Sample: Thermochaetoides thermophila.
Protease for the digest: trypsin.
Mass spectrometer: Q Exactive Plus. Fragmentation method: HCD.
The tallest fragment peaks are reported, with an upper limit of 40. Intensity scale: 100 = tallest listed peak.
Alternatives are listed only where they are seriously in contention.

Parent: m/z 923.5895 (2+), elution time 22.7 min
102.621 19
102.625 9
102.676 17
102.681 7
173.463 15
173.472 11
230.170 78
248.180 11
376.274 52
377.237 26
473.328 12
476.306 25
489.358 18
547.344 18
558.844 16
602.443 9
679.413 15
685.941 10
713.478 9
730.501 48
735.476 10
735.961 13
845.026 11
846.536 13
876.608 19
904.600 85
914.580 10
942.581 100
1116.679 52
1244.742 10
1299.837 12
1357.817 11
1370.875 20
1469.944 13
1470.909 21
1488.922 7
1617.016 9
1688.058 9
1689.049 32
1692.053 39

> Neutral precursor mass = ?
First m/z − 1.00728, then × 2: 1845.164 Da.

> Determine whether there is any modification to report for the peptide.
Yes, it bears a TMT 6/10/11-plex tag on the N-terminus, a TMT 6/10/11-plex tag on K4 and a TMT 6/10/11-plex tag on K10.

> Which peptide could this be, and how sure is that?
  (+229.16)-FVAK(+229.16)PDQLIK(+229.16) [secure, 99%]

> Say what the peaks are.
* 376.274 = y1
* 489.358 = y2
* 602.443 = y3
* 730.501 = y4
* 942.581 = y6
* 1299.837 = y7
* 1370.875 = y8
* 685.941 = y8 2+
* 1469.944 = y9
* 735.476 = y9 2+
* 377.237 = b1
* 476.306 = b2
* 547.344 = b3
* 904.600 = b4
* 1116.679 = b6
* 558.844 = b6 2+
* 1244.742 = b7
* 1357.817 = b8
* 679.413 = b8 2+
* 1470.909 = b9
* 735.961 = b9 2+
* 713.478 = y4-NH3
* 876.608 = a4
* 914.580 = p-H2O 2+
* 230.170 = intact tag

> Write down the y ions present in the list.
y1, y2, y3, y4, y6, y7, y8 and y9.

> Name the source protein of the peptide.
ATP citrate synthase (CTHT_0015970, G0S248, Chaetomium thermophilum), residues 74 to 83.

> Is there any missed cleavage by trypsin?
No missed cleavages.

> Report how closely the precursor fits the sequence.
Error -2.8 ppm vs. calculated m/z 923.5921.